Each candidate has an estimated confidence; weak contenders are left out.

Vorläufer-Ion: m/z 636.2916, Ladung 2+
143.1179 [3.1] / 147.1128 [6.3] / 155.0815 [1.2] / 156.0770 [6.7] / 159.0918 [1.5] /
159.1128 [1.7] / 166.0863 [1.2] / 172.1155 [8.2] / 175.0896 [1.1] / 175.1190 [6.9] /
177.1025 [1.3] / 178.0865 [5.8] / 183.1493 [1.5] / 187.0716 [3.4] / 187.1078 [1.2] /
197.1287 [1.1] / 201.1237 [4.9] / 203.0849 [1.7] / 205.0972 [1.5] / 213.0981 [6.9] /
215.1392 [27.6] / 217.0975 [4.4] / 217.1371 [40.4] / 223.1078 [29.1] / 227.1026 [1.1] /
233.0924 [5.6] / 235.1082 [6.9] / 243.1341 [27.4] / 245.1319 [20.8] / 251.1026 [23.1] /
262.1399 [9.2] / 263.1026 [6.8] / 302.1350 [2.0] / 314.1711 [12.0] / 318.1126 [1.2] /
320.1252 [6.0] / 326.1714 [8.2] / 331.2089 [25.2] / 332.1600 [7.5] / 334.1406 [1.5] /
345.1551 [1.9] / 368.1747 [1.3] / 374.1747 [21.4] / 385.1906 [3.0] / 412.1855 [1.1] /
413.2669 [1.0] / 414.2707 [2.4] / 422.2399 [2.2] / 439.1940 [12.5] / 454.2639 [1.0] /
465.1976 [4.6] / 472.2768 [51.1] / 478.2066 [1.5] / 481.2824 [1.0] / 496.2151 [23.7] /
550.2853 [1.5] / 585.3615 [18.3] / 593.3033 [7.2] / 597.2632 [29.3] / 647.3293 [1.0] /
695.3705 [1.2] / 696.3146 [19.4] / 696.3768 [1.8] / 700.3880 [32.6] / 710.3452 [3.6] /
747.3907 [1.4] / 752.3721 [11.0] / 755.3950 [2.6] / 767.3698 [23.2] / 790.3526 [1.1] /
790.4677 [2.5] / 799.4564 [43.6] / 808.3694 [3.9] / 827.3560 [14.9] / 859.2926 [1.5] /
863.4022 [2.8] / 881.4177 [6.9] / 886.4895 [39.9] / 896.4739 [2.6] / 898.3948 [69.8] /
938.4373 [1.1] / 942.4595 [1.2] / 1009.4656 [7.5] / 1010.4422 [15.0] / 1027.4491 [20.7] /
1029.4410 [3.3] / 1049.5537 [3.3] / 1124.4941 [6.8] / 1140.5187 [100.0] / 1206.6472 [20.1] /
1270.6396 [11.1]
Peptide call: MLEMGITGPEGH
How sure: 0.99
Elemental formula: C53H86N14O18S2; Monoisotopic mass: 1270.5686 Da; Matched intensity: 21%; Cleavages seen: 9 of 11; From protein: Dihydropyrimidinase-related protein 3 (Dpysl3, Q62188); Taxon: Mus musculus; Termini: one end was not made by the enzyme; Order taken from the database: M1-L2, P9-E10
Peak assignments:
156.0770: y1
213.0981: y2
439.1940: y4
496.2151: y5
597.2632: y6
710.3452: y7
767.3698: y8
1027.4491: y10
245.1319: b2
374.1747: b3
478.2066: y5-H2O
217.1371: a2
318.1126: EMG internal

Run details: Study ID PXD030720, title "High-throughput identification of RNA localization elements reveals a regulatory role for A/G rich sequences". Source organism: Mus musculus. Sample conditions: material: RNA pull-down eluate from differentiated neuronal cell lysate; extract: desthiobiotinylated RNA affinity purification. Digested with trypsin. Source instrument: Q Exactive HF. Fragment m/z values are singly charged equivalents where a charge could be assigned, and as recorded otherwise.